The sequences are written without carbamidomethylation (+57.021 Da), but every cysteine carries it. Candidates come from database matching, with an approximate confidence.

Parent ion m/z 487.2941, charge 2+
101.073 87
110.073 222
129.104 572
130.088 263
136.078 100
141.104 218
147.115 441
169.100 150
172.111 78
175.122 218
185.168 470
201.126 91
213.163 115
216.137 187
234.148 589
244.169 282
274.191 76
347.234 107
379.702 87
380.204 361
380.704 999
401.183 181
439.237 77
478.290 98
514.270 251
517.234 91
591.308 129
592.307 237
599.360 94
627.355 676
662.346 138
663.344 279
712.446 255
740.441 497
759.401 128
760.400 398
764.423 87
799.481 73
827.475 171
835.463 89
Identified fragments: y1-H2O at 129.104, y1-NH3 at 130.088, y1 at 147.115, y2-H2O at 216.137, y2 at 234.148, y3 at 347.234, b3 at 401.183, parent-H2O^2 at 478.290, b4 at 514.270, a5 at 599.360, b5 at 627.355, a6 at 712.446, b6 at 740.441, a7 at 799.481, b7 at 827.475
Proposed peptide: REDLLLSK
Confidence: 0.99
Elemental formula: C42H76N12O14
Theoretical neutral mass: 972.5604 Da
Error: +13.6 ppm
Matched intensity: 46%
Species: Brochothrix thermosphacta
Order not fixed by the main ion series: R1-D3

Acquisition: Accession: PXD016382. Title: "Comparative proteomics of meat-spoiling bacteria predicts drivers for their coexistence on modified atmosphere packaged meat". Experimental condition: material: bacterial cells; medium: meat simulation medium; time: exponential growth phase. enzyme=trypsin. The instrument in this experiment was Q Exactive HF-X; ions were fragmented by HCD.